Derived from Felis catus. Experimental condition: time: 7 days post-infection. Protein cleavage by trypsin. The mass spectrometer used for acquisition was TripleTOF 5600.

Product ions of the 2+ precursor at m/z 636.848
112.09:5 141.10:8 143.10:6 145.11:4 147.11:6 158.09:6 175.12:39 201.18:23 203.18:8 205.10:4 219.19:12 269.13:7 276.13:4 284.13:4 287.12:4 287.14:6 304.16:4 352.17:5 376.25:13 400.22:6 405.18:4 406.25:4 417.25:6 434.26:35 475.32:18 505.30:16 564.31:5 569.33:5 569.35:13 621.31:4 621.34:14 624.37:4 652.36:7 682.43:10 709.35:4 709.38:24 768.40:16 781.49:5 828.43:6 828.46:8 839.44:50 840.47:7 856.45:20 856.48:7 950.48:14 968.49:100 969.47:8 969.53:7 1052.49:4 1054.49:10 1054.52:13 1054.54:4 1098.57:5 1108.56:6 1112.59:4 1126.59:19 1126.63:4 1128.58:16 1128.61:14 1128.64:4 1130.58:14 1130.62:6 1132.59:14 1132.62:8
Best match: [iTRAQ8plex]-EAFGFIER (0.99)
PTMs: an iTRAQ 8-plex tag on the N-terminus
Elemental formula: C52[13C]7H89N14[15N]O16
Cleavages seen: 7 of 7
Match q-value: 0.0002
Taxon: Felis catus
Stretches of unproven order: none
What each peak is: 112.09 imm R-NH3, 158.09 y1-NH3, 175.12 y1, 276.13 int(AFG), 287.14 y2-NH3, 304.16 y2, 352.17 int(FGF), 400.22 y3-NH3, 406.25 a1, 417.25 y3, 434.26 b1, 505.30 b2, 564.31 y4, 621.34 y5, 624.37 a3, 652.36 b3, 709.38 b4, 768.40 y6, 839.44 y7, 856.45 b5, 969.53 b6, 1098.57 b7